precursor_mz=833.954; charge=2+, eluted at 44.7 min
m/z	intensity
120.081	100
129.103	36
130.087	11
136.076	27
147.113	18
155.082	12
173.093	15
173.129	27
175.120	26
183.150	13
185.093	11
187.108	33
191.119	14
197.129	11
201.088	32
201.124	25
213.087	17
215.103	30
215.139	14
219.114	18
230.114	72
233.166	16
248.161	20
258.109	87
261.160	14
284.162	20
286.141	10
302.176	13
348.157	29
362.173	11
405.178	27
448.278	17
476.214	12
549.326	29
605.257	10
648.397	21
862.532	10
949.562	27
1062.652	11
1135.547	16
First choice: (+57.02)-AEFAEISTIVTSLTK
Confidence: 60%
Other contenders: AE(+57.02)FAEISTIVTSLTK, probability 15%
Peak identities for the leading candidate:
imm. F 120.08
b2 258.11
a2 230.11
y1-H2O 129.10
internal AE 201.09
y5 549.33
internal EFA 348.16
y9 949.56
internal IS-CO 173.13
b3 405.18
internal IS 201.12
y6 648.40
y2 248.16
internal FA 219.11
y1 147.11
y4 448.28
internal AE-CO 173.09
internal TI 215.14
internal FA-CO 191.12
b4 476.21
y1-NH3 130.09
y10 1062.65
internal TI-H2O 197.13
y8 862.53
b5 605.26

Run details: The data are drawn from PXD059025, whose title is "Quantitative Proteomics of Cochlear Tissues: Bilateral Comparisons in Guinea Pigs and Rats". The study's record names Rattus norvegicus and Cavia porcellus. Recorded for this sample: run type: fraction series; material: cochlea (whole tissue); health: healthy; extract: SDS-PAGE in-gel trypsin digest; fraction: gel slice 4. The protein sample was treated with trypsin for digestion. Fragment spectra were generated by HCD and measured on Q Exactive.